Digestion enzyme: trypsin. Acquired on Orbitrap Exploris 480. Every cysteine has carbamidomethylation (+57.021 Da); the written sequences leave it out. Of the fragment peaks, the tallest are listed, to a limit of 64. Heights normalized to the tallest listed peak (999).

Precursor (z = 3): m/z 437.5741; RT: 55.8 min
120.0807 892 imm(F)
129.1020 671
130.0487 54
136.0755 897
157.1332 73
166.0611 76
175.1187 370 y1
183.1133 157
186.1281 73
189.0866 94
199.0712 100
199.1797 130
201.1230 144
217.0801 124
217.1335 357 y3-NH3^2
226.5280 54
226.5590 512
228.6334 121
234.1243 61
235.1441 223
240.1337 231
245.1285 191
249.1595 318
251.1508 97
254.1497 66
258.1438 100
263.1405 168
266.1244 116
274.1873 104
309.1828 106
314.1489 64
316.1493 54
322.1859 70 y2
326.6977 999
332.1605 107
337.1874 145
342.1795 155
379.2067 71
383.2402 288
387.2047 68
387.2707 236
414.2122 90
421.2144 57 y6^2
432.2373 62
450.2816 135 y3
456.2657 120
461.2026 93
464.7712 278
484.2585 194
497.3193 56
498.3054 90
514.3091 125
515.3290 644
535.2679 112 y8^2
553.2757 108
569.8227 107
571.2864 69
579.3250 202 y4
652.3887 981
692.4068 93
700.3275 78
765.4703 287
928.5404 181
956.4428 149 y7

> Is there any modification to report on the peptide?
Modifications to report: none.

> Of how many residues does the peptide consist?
Its length is 10 residues.

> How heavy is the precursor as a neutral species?
1309.700 Da; that is (m/z − 1.00728) times 3.

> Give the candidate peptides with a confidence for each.
KLLDDFEKFR
Conf.: confident
Competing matches: none close

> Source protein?
PpiC domain-containing protein (Ferpe_0049, H9U9L8), residues 304 to 313.

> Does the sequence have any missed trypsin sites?
2 missed: after K1 and K8.